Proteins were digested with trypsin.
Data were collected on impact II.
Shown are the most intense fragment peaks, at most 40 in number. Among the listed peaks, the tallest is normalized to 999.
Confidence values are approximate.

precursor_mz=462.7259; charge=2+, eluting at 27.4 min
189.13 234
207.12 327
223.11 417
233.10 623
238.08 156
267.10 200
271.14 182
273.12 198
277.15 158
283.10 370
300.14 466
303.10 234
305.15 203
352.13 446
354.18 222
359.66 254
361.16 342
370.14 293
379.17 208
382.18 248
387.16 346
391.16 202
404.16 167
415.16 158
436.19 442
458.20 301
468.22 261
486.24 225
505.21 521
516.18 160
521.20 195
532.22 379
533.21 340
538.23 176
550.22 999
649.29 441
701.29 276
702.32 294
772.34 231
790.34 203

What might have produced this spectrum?
YSQGNVSAV
Certainty: 0.90

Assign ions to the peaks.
{"b5+": 550.22, "b2-H2O+": 233.10, "b4+": 436.19, "b6+": 649.29, "a2+": 223.11, "b5-H2O+": 532.22, "b3-H2O+": 361.16, "b5-NH3+": 533.21, "b3+": 379.17, "b8-NH3+": 790.34, "int(SQG)": 273.12}

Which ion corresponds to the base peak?
m/z 550.22 is b5+: the first 5 residues (YSQGN), charge 1+.

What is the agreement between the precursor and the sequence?
Referenced to the computed m/z of 462.7247, the error is +2.6 ppm.

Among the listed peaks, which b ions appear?
b3, b4, b5 and b6.